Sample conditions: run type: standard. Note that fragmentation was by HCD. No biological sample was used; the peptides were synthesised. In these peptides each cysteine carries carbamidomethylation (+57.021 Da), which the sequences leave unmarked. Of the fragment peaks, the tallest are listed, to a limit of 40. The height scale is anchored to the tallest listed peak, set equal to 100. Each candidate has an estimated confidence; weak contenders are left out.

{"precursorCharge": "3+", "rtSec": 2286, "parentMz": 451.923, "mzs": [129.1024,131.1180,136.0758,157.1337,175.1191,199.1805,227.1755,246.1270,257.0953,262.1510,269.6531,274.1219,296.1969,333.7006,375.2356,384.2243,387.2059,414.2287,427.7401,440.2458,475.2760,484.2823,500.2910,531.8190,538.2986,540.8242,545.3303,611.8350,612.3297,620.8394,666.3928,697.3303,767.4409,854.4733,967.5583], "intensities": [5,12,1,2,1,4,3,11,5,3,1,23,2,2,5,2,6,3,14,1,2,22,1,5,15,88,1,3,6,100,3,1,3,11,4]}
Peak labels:
y1 175.1191
y2 262.1510
y3 375.2356
y4 538.2986
y4^2 269.6531
y5 666.3928
y5^2 333.7006
y6 767.4409
y6^2 384.2243
y7 854.4733
y7^2 427.7401
y8 967.5583
y8^2 484.2823
y9^2 540.8242
y10^2 620.8394
y10^3 414.2287
b2 274.1219
b3 387.2059
b4 500.2910
y8-H2O^2 475.2760
y9-H2O^2 531.8190
y10-H2O^2 611.8350
y10-NH3^2 612.3297
a2 246.1270
internal LL-CO 199.1805
internal LL 227.1755
immonium Y 136.0758
Proposed peptide: LCLLSTKYLSR [99%]
Modifications: only the fixed ones; Molecular formula: C60H104N16O17S; Theoretical neutral mass: 1352.7486 Da; Bonds covered: 10 of 10; Neutral mass: 1352.747 Da; Order not shown by the fragments: none